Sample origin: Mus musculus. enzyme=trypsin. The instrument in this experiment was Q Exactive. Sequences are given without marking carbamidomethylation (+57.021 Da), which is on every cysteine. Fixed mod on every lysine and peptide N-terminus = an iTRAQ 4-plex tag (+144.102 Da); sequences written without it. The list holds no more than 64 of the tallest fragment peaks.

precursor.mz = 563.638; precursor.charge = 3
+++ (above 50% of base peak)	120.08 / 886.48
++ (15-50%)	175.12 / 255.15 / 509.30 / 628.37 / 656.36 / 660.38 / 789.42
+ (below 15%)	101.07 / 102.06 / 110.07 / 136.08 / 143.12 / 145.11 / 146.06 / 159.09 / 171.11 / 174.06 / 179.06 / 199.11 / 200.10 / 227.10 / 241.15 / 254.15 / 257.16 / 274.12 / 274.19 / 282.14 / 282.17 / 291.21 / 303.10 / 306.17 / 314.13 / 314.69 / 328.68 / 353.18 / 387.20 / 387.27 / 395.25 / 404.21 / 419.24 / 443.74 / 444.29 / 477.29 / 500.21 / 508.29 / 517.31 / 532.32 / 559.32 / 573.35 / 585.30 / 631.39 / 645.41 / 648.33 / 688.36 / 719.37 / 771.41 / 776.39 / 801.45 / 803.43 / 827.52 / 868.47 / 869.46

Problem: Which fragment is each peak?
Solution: 175.12 = y1, 274.19 = y2, 387.27 = y3, 573.35 = y4, 660.38 = y5, 789.42 = y6, 886.48 = y7, 443.74 = y7++, 282.17 = b1, 395.25 = b2, 509.30 = b3, 255.15 = b3++, 656.36 = b4, 328.68 = b4++, 803.43 = b5, 257.16 = y2-NH3, 771.41 = y6-H2O, 868.47 = y7-H2O, 869.46 = y7-NH3, 628.37 = a4, 199.11 = int PE-CO, 227.10 = int PE, 274.12 = int SW, 314.13 = int PES, 387.20 = int SWL, 500.21 = int PESW, 102.06 = immonium E, 110.07 = immonium H, 120.08 = immonium F, 159.09 = immonium W, 145.11 = cleaved tag

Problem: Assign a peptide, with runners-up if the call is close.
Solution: HINFFPESWLVR - very strong

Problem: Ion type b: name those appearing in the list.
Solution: b1, b2, b3, b4 and b5.

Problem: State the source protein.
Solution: BTB/POZ domain-containing protein 16 (Btbd16, E9Q173), residues 359 to 370.

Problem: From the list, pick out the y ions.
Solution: y1, y2, y3, y4, y5, y6 and y7.